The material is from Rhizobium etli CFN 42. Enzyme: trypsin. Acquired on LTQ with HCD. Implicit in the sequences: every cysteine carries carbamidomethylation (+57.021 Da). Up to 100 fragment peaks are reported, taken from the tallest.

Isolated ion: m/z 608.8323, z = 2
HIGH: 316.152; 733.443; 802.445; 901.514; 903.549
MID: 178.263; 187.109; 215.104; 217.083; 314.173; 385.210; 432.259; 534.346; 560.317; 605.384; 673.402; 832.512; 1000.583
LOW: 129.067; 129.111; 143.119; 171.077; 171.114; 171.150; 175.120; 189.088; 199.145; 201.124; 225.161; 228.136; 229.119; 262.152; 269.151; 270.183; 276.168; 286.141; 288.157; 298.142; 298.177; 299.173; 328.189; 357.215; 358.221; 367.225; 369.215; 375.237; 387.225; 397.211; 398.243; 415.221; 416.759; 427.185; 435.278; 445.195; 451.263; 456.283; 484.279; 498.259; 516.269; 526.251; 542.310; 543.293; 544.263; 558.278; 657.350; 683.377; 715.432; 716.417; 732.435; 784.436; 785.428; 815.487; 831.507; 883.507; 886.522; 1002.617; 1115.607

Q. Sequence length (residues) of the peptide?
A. A total of 11 residues.

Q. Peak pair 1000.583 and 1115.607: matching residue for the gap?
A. The separation is 115.024, consistent with aspartate (D) at residue mass 115.027.

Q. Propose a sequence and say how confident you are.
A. TDVVEIQGVTR
Confidence: 99%

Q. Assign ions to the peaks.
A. 171.150 is internal-VV-CO; 175.120 is y1+; 187.109 is internal-DV-CO; 189.088 is a2+; 199.145 is internal-VV; 201.124 is internal-VT; 215.104 is internal-DV; 217.083 is b2+; 229.119 is internal-VE; 276.168 is y2+; 288.157 is a3+; 298.142 is b3-H2O+; 299.173 is internal-IQG; 314.173 is internal-DVV; 316.152 is b3+; 328.189 is internal-VVE; 375.237 is y3+; 387.225 is a4+; 397.211 is b4-H2O+; 398.243 is internal-IQGV; 415.221 is b4+; 432.259 is y4+; 451.263 is y8++; 516.269 is a5+; 526.251 is b5-H2O+; 542.310 is y5-H2O+; 543.293 is y5-NH3+; 544.263 is b5+; 560.317 is y5+; 657.350 is b6+; 673.402 is y6+; 784.436 is y7-H2O+; 802.445 is y7+; 883.507 is y8-H2O+; 901.514 is y8+; 1000.583 is y9+; 1115.607 is y10+

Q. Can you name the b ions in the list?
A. b2, b3, b4, b5 and b6.